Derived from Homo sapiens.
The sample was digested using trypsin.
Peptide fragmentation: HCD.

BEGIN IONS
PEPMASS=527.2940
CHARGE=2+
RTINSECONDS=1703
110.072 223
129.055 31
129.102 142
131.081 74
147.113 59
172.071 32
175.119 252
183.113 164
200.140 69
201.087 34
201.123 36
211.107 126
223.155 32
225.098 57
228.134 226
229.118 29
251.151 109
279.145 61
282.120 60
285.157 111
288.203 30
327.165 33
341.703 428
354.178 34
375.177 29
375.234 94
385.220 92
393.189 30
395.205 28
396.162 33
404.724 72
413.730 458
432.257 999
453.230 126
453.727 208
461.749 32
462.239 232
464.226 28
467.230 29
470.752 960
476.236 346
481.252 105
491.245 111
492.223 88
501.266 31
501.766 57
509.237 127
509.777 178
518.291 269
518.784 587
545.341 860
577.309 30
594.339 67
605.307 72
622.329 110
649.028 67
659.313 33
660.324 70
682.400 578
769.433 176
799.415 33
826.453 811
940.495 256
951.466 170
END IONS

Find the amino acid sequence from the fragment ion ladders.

The precursor is at m/z 527.2940, its charge is 2+, and its neutral mass is 1052.573 Da.

Stepping through the y ions from the C-terminus, beginning from water plus a proton (19.018):
y1 175.119: +156.101 = R
y2 288.203: +113.084 = L/I
y3 375.234: +87.031 = S
y4 432.257: +57.023 = G
y5 545.341: +113.084 = L/I
y6 682.400: +137.059 = H
y7 769.433: +87.033 = S
y8 826.453: +57.020 = G
y9 940.495: +114.042 = N
Beyond the last y ion, up to the whole peptide (MH+): 113.09 = L/I

Beginning at a proton (1.007), read the b ions from the N-terminus:
b2 228.134: +227.127 = a mass that would fit A + R, or L/I + N, or Q + V
b3 285.157: +57.023 = G
b 622.329: +337.172 = an open gap

The matching peptide is LNGSHLGSLR; 1052.573 Da is its calculated mass. Telling L from I takes more than these masses.

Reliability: almost certain, 99%
Fragment matches: y4 = 432.257, y9++ = 470.752, y5 = 545.341, y8 = 826.453, parent-NH3++ = 518.784, y6 = 682.400, y8++ = 413.730, y6++ = 341.703, parent-H2O++ = 518.291, y9 = 940.495, y1 = 175.119, y9-NH3++ = 462.239, b2 = 228.134, immonium H = 110.072, y7 = 769.433, int. SL-H2O = 183.113, b2-NH3 = 211.107, b3 = 285.157, b6 = 622.329, int. HL = 251.151, y3 = 375.234, y7++ = 385.220, b5-NH3 = 492.223, y8-H2O++ = 404.724, b6-NH3 = 605.307, a2 = 200.140, a6 = 594.339, int. GSH = 282.120, int. SH = 225.098, int. SL = 201.123, b4-H2O = 354.178, int. NGSH = 396.162, int. NG = 172.071, y9-H2O++ = 461.749, int. HL-CO = 223.155, y2 = 288.203, int. GSHL = 395.205